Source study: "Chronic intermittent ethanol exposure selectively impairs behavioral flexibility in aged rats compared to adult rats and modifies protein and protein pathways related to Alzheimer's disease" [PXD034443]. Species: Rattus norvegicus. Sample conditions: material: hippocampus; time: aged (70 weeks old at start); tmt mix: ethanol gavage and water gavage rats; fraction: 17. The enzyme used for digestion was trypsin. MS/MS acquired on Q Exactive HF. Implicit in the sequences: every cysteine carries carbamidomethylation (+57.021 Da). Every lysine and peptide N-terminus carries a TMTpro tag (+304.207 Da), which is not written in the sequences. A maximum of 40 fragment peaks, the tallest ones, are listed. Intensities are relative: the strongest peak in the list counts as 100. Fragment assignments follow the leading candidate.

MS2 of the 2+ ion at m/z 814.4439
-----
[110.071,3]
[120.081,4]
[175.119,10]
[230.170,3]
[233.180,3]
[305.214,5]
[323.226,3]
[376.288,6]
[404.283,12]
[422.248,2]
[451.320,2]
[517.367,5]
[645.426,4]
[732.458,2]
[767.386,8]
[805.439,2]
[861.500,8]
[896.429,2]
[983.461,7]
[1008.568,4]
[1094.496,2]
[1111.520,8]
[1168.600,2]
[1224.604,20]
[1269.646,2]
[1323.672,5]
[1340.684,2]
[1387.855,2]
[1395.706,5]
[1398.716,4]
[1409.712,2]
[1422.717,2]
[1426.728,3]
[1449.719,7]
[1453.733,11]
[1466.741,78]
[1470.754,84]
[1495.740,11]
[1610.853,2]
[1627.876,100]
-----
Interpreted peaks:
* 120.081 = imm F
* 175.119 = y1
* 305.214 = cleaved tag
* 376.288 = a1
* 404.283 = b1
* 517.367 = b2
* 645.426 = b3
* 732.458 = b4
* 767.386 = y6
* 805.439 = precursor-18^2
* 861.500 = b5
* 896.429 = y7
* 983.461 = y8
* 1008.568 = b6
* 1094.496 = y9-17
* 1111.520 = y9
* 1168.600 = b7
* 1224.604 = y10
* 1269.646 = b8
* 1340.684 = b9
* 1627.876 = precursor
Candidate: VLQSEFCTAIR
Match confidence: almost certain
Lower-ranked matches: -
Elemental formula: C65[13C]7H119N17[15N]2O21S; Monoisotopic mass: 1626.8724 Da; Matched intensity: 48%; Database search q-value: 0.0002; Organism: Rattus norvegicus; Order not shown by the fragments: none